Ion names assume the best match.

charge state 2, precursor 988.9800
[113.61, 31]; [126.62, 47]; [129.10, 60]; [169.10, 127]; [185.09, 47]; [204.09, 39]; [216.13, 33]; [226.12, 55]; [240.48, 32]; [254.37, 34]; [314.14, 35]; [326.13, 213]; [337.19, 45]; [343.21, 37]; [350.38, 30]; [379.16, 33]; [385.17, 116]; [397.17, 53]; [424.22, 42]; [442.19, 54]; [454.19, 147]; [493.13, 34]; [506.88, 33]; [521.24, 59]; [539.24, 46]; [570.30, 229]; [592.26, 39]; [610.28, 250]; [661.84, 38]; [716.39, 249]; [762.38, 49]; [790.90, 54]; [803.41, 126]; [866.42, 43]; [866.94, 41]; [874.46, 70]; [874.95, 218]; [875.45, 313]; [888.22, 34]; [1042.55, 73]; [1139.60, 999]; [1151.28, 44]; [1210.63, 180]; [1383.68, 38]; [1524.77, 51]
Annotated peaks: y(6) (716.39), y(7) +S (803.41), y(8) +A (874.46), y(10) +PA (1042.55), y(11) +P (1139.60), y(11) 2+ (570.30), y(12) +A (1210.63), y(15) 2+ +PSE (762.38), y(16) 2+ +G (790.90), y(18) 2+ +PA (874.95), b(3) +[Acetyl]-ADP (326.13), b(4) +A (397.17), b(5) +G (454.19), y(1)-H2O (129.10), y(13)-NH3 2+ (661.84), y(18)-NH3 2+ (866.42), b(4)-H2O (379.16), int(PA) (169.10), int(PS) (185.09), int(PAG) (226.12), int(APPA) (337.19), int(PSEA) (385.17), int(PETN) (442.19), int(PAGPSE) (539.24), y(18) 2+ isotope (875.45)
Top hit: [Acetyl]-ADPAGPSEAPPAASPETNKK
Confidence: 0.99
Modified residues: acetylation on the N-terminus; Formula: C84H133N23O32; Intensity explained: 79%; Bond coverage: 10 of 19; Source protein: Cell division cycle protein 48 (D9Q98_006142, A0A9D4Z1L1); Protein positions: 2-21; Organism: Chlorella vulgaris; Measured neutral mass: 1975.945 Da

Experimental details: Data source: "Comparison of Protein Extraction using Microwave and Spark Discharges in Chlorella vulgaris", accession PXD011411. The biological material was derived from Chlorella vulgaris. Experimental condition: material: whole cells; treatment: spark discharge; extract: pellet; time: directly processed. Protease used: trypsin. Fragmentation: HCD; instrument: Q Exactive.